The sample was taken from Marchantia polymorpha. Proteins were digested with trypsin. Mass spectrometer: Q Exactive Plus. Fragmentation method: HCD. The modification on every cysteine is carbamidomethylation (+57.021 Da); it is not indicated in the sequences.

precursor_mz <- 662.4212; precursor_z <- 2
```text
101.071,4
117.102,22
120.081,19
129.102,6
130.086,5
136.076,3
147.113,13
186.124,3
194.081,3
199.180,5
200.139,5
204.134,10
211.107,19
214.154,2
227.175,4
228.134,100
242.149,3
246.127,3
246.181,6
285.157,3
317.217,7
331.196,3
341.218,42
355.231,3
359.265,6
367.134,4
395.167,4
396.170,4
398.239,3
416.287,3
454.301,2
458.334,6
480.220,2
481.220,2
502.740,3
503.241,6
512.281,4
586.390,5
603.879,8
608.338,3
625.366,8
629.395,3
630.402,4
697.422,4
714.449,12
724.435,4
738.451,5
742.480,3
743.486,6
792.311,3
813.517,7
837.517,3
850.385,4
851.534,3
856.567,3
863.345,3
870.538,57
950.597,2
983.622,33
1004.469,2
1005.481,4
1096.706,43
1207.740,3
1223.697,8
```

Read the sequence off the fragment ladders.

Given a precursor m/z of 662.4212 and a charge of 2+, the neutral mass equals 1322.828 Da.

y series from the C-terminal end, starting value H2O + H+ (19.018):
y1 147.113: +128.095 = K
y2 246.181: +99.068 = V
y3 359.265: +113.084 = L/I
y4 458.334: +99.069 = V
y5 586.390: +128.056 = Q
y6 714.449: +128.059 = Q
y7 813.517: +99.068 = V
y8 870.538: +57.021 = G
y9 983.622: +113.084 = L/I
y10 1096.706: +113.084 = L/I
Beyond the last y ion, up to the whole peptide (MH+): 227.13 = possibly A + R, or L/I + N, or Q + V

Reading from the N-terminal end, the b series starts at a proton (1.007):
b2 228.134: +227.127 = possibly A + R, or L/I + N, or Q + V
b3 341.218: +113.084 = L/I
b4 454.301: +113.083 = L/I
b ion 738.451: +284.150 = possibly Q + R

Together the steps give (227.127 Da)LLGVQQVLVK, with each open stretch written as its mass. Mass does not tell L from I, so L stands for either.

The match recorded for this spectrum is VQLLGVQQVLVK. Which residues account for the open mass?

- VQ: calculated 227.127, observed 227.127
Peptide mass: 1322.829 Da (calculated).

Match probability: 99%
What each peak is:
147.113  y1
246.181  y2
359.265  y3
458.334  y4
586.390  y5
714.449  y6
813.517  y7
870.538  y8
983.622  y9
1096.706  y10
228.134  b2
341.218  b3
454.301  b4
738.451  b7
129.102  y1-H2O
130.086  y1-NH3
697.422  y6-NH3
1207.740  y11-NH3
211.107  b2-NH3
200.139  a2
199.180  int(LL-CO)
214.154  int(QL-CO)
227.175  int(LL)
242.149  int(QL)
285.157  int(GVQ)
355.231  int(QLL)
398.239  int(LGVQ)
101.071  imm(Q)